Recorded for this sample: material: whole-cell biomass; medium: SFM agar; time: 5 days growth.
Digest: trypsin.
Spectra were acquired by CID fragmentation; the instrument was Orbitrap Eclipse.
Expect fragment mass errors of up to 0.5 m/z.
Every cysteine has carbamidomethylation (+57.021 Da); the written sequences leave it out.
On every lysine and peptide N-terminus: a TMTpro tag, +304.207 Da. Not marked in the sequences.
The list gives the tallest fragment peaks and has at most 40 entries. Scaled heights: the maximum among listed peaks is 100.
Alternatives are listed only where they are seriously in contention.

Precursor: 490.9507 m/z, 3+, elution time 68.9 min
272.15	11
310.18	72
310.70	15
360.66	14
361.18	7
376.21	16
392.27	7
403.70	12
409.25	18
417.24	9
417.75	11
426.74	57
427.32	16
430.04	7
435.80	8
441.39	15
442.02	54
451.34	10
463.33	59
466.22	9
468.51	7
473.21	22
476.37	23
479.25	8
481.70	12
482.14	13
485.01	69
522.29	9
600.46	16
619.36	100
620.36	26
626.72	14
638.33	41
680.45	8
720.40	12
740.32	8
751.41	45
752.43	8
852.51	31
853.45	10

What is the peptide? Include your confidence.
FGELTPLHPR, very strong

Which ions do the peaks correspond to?
272.15 -> y_2+, 310.18 -> y_5++, 360.66 -> y_6++, 392.27 -> y_3-NH3+, 409.25 -> y_3+, 417.24 -> y_7++, 426.74 -> b_5++, 466.22 -> b_6-H2O++, 482.14 -> y_8++, 485.01 -> precursor-H2O+++, 522.29 -> y_4+, 600.46 -> b_8++, 619.36 -> y_5+, 638.33 -> b_3+, 720.40 -> y_6+, 751.41 -> b_4+, 752.43 -> b_4+ isotope, 852.51 -> b_5+, 853.45 -> b_5+ isotope